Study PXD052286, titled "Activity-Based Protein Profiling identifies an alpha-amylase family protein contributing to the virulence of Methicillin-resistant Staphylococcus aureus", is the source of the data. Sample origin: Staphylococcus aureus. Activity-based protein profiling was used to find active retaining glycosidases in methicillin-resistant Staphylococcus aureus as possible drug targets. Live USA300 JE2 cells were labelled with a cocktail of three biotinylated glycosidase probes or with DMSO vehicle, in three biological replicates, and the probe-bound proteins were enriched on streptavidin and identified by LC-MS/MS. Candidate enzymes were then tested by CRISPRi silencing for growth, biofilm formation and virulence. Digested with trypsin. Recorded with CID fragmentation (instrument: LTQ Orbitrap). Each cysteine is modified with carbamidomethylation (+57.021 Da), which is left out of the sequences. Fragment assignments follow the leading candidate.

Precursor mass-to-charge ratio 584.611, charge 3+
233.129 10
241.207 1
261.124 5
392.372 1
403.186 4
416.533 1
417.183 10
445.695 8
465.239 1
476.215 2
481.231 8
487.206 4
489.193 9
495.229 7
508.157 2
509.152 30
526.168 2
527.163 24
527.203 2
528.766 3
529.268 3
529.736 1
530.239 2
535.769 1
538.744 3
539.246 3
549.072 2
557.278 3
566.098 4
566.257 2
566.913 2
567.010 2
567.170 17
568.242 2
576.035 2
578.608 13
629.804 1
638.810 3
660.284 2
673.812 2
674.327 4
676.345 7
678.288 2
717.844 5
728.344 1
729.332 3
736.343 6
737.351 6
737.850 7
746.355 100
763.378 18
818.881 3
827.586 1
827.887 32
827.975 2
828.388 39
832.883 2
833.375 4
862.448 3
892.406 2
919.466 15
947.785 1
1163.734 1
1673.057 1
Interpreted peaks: y_7 = 676.345, y_8 = 763.378, y_9 = 862.448, y_10 = 919.466, y_11++ = 528.766, y_12++ = 557.278, y_13++ = 638.810, y_14++ = 674.327, y_15++ = 717.844, y_16++ = 746.355, y_17++ = 827.887, b_2 = 261.124, b_5 = 476.215, b_8++ = 417.183, b_9++ = 445.695, b_10++ = 495.229, b_11++ = 538.744, b_14++ = 673.812, y_13-H2O++ = 629.804, y_16-H2O++ = 737.351, y_17-H2O++ = 818.881, b_7-H2O = 678.288, b_11-H2O++ = 529.736, a_2 = 233.129, p-H2O+++ = 578.608, y_11++ M+1 = 529.268, b_11-H2O++ M+1 = 530.239, b_11++ M+1 = 539.246, y_16-H2O++ M+1 = 737.850, y_17++ M+1 = 828.388
Assignment: PYGSAYGHGVSGVNMGAK, probability 0.99
Elemental formula: C76H114N22O24S | Calculated mass: 1750.8097 Da | Matched intensity: 68% | Cleavages seen: 12 of 17 | Measured neutral mass: 1750.811 Da | Order not shown by the fragments: G12-N14, M15-K18